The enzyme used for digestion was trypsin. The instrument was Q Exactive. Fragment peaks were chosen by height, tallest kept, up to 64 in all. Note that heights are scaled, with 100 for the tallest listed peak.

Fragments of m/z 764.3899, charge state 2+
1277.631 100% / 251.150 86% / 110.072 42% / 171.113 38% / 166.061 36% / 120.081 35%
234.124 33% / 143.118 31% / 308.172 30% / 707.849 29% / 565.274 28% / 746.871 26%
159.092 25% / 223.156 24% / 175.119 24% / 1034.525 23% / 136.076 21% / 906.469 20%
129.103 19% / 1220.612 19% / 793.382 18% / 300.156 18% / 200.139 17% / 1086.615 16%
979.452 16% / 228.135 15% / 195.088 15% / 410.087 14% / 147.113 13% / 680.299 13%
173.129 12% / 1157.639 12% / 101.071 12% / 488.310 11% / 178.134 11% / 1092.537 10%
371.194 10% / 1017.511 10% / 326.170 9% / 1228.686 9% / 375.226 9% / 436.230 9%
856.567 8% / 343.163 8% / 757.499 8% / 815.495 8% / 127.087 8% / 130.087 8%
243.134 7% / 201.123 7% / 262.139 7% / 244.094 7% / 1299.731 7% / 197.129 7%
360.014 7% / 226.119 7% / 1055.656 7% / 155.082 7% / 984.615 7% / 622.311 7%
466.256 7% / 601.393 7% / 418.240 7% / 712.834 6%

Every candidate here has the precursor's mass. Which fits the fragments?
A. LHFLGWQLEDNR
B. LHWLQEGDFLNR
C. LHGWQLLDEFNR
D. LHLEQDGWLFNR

Answer: C

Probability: 99%
Interpreted peaks: 101.071 [Imm-Q]; 110.072 [Imm-H]; 120.081 [Imm-F]; 159.092 [Imm-W]; 175.119 [y1]; 195.088 [internal HG]; 223.156 [a2]; 251.150 [b2]; 308.172 [b3]; 436.230 [y3]; 565.274 [y4]; 622.311 [b5]; 680.299 [y5]; 707.849 [y11++]; 793.382 [y6]; 906.469 [y7]; 1017.511 [y8-NH3]; 1034.525 [y8]; 1092.537 [b9]; 1220.612 [y9]; 1277.631 [y10]
Probable co-eluting peptide: NLDQAQVILLGVSR (2+), giving 228.135 [b2]; 343.163 [b3]; 418.240 [y4]; 757.499 [y7]; 856.567 [y8]; 984.615 [y9]; 1055.656 [y10]